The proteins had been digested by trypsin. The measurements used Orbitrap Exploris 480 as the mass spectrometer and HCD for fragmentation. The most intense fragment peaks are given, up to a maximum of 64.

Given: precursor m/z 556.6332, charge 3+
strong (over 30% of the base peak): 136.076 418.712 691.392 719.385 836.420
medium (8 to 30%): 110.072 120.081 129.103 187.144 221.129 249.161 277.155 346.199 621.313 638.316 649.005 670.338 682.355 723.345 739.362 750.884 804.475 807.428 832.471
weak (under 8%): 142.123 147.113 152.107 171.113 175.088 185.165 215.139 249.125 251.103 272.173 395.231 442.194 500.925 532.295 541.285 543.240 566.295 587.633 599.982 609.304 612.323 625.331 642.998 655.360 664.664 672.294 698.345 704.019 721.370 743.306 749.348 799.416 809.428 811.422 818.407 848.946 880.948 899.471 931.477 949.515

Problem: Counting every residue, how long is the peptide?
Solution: Length: 15 residues.

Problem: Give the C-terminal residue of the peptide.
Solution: K = lysine.

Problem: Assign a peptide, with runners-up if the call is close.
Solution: ARTLGGYIPTNETFK
Confidence: confident, 99%

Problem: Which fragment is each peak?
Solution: {"836.42": "y7", "719.39": "b7", "136.08": "imm(Y)", "691.39": "a7", "418.71": "y7++", "120.08": "imm(F)", "804.48": "a8", "129.10": "y1-H2O", "832.47": "b8", "739.36": "y6", "187.14": "internal TL-CO", "638.32": "y5", "277.16": "y2-NH3", "221.13": "internal TF-CO", "818.41": "y7-H2O", "215.14": "internal TL", "147.11": "y1", "442.19": "internal PTNE", "171.11": "internal LG", "543.24": "internal PTNET", "395.23": "y3", "249.13": "internal TF"}

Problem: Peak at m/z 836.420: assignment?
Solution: The peak at m/z 836.420 belongs to y7, i.e. the last 7 residues (PTNETFK), charge 1+.